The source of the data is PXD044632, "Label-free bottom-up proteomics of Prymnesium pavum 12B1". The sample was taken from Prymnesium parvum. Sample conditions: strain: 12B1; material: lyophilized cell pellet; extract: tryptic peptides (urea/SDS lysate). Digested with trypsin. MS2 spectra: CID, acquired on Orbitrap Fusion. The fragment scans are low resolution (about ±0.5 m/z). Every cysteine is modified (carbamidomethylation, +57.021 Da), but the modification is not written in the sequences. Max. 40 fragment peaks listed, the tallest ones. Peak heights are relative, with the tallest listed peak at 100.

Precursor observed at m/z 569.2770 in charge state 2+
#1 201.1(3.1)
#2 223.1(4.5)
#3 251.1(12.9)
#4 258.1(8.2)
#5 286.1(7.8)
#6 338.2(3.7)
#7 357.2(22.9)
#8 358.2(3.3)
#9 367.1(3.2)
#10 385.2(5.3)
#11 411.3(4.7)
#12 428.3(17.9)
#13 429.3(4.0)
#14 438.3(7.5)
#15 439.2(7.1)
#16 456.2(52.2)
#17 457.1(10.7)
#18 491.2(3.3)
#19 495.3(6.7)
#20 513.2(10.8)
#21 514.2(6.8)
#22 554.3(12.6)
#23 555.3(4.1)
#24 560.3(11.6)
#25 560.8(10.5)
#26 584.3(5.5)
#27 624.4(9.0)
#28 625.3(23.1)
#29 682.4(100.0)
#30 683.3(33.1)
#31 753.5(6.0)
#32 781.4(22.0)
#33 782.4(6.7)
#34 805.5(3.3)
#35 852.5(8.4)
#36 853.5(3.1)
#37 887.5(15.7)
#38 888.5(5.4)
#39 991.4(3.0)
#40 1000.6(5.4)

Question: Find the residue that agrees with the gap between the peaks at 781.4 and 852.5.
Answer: The residue matching the gap of 71.1 is alanine (A), residue mass 71.0.

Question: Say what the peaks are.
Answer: y2+ at 338.2; y4+ at 554.3; y5+ at 625.3; y6+ at 682.4; y7+ at 781.4; y8+ at 852.5; y9++ at 491.2; b3+ at 286.1; b4+ at 357.2; b5+ at 456.2; b6+ at 513.2; b7+ at 584.3; b5-H2O+ at 438.3; b6-H2O+ at 495.3; a3+ at 258.1; a5+ at 428.3; p-H2O++ at 560.3; b4+ isotope at 358.2; b5+ isotope at 457.1; y4+ isotope at 555.3; y6+ isotope at 683.3; y8+ isotope at 853.5

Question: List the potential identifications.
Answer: VGEAVGADTYR (prob. 99%)

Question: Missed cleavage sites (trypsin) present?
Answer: There are none.

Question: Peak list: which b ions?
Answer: b3, b4, b5, b6 and b7.

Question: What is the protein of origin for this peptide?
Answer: Amino acid transporter transmembrane domain-containing protein (AB1Y20_007150, A0AB34ITL8), residues 122 to 132.

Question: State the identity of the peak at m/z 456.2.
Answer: The m/z 456.2 peak is b5+, meaning the first 5 residues (VGEAV), charge 1+.